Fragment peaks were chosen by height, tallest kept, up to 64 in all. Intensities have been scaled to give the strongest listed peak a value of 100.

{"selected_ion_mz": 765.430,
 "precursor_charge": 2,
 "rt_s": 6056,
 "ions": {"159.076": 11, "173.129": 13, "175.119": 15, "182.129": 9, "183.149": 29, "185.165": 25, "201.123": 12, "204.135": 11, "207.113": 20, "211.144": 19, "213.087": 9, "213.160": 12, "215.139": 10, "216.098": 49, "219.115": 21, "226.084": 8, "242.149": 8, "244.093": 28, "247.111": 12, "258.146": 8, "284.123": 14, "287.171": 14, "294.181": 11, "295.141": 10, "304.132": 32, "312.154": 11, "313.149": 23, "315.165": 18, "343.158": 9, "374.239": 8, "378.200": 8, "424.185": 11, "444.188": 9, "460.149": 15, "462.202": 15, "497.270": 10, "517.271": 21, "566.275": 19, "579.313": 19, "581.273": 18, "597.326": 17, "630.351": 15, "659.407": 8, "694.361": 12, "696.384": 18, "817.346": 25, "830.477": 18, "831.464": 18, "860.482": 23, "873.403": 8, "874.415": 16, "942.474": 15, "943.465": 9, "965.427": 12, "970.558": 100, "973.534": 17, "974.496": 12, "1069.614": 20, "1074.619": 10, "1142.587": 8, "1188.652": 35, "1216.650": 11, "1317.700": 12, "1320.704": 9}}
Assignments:
  175.119 y1
  185.165 a2
  213.160 b2
  860.482 y8
  1074.619 y10
  1188.652 y11
  1317.700 y12
Interpretation: LVENTLSLELGVSR, probability 90%
Calculated monoisotopic mass: 1528.8461 Da | Share of listed intensity explained: 12% | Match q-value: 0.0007 | Organism: Cupriavidus metallidurans | Order not fixed by the main ion series: L1-V2, T5-L6, S7-S13
Another precursor seems to contribute: SAGVM(+15.99)VPDVATLVQK, charge 2, m/z 765.91; its peaks: b2 159.076, b3 216.098, b4 315.165, y3 374.239, b5 462.202, y6 659.407, y9 970.558

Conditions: Sample source (organism): Cupriavidus metallidurans CH34. Sample details: medium: Tris-buffered mineral salt medium with sodium gluconate. The peptides result from digestion with trypsin. Fragmentation was carried out by HCD, with Orbitrap Exploris 480 as the instrument.